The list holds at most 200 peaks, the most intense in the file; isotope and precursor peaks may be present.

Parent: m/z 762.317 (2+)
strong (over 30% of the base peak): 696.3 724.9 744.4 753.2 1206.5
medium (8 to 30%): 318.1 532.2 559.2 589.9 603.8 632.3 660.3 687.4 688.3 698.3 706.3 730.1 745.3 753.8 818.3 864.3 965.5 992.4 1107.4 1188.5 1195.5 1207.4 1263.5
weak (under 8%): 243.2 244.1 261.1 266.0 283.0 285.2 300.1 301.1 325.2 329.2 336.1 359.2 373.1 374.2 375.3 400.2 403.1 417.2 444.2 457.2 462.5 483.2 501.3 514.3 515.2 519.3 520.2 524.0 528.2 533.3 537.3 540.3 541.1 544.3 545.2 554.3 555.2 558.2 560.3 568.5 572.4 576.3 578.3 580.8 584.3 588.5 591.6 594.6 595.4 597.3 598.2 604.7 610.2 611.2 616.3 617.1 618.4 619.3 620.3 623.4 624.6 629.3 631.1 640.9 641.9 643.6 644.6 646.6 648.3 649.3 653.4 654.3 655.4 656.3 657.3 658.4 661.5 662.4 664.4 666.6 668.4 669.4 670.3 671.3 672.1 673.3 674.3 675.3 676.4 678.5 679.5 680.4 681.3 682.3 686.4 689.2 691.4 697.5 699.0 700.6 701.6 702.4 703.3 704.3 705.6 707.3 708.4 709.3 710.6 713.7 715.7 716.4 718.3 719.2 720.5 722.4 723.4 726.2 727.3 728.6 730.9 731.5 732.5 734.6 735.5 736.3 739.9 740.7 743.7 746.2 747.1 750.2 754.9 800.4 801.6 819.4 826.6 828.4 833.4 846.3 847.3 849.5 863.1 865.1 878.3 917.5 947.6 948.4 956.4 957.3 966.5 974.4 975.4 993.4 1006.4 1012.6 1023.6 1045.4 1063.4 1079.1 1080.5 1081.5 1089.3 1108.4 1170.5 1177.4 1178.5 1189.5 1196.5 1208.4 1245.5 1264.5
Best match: TVQDDM(ox)GTQDVGQGG 99%
Modifications: oxidation on M6 | Elemental formula: C58H94N18O28S | Calculated mass: 1522.6206 Da | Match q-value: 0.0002 | Termini: one end was not made by the enzyme
Fragment annotation:
1206.5 → b11
753.2 → precursor-H2O 2+
1207.4 → b11 iso1
992.4 → b9
1107.4 → b10
318.1 → y4
818.3 → y9
706.3 → b6
532.2 → y6
660.3 → y7
1188.5 → b11-H2O
1195.5 → y12
864.3 → b8
1263.5 → b12
559.2 → b5
965.5 → y10
300.1 → y4-H2O
974.4 → b9-H2O
417.2 → y5
329.2 → b3
1108.4 → b10 iso1
846.3 → b8-H2O
1080.5 → y11
993.4 → b9 iso1
400.2 → y5-NH3
707.3 → b6 iso1
444.2 → b4
1196.5 → y12 iso1
661.5 → y7 iso1
819.4 → y9 iso1
865.1 → b8 iso1
533.3 → y6 iso1
514.3 → y6-H2O
1264.5 → b12 iso1
1245.5 → b12-H2O
560.3 → b5 iso1
1081.5 → y11 iso1
966.5 → y10 iso1

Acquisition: The sample: run type: standard; material: synthetic tryptic peptide pool. Precursors were fragmented using CID; instrument: Orbitrap Fusion ETD. Fragment m/z values are accurate only to about 0.5. The peptides are synthetic standards.